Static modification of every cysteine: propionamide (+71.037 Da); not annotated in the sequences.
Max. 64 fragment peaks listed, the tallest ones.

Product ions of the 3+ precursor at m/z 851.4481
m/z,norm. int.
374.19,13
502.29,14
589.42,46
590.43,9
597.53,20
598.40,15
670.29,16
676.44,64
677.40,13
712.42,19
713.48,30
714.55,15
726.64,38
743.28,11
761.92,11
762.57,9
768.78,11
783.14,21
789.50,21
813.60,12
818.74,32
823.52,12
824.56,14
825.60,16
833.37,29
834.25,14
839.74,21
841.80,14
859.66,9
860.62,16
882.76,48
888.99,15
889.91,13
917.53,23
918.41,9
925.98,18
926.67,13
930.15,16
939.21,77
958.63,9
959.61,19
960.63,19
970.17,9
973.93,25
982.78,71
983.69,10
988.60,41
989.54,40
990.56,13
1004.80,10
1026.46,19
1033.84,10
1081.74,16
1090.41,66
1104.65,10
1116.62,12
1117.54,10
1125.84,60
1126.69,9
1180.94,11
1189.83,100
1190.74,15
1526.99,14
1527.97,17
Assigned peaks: {"374.19": "y3+", "502.29": "y4+", "589.42": "y5+", "590.43": "y5+ isotope", "676.44": "y6+", "677.40": "y6+ isotope", "726.64": "b13++", "783.14": "b14++", "789.50": "y7+", "818.74": "b15++", "882.76": "b16++", "917.53": "y8+", "918.41": "y8+ isotope", "930.15": "b17-H2O++", "939.21": "b17++", "982.78": "b18++", "988.60": "y9+", "1090.41": "b20++", "1116.62": "b21-H2O++", "1125.84": "b21++", "1189.83": "b22++"}
Putative peptide: EGREELVDLPAELIAQISSQAQR [99%]
Molecular formula: C108H182N32O39 | Precursor mass error: -0.7 ppm | Matched intensity: 55% | Observed mass: 2551.322 Da | Residues whose order the peaks leave open: E1-L13

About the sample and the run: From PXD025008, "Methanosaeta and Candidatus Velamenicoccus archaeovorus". Enzyme: trypsin. Measured on LTQ Orbitrap Velos (CID). Expect fragment mass errors of up to 0.5 m/z.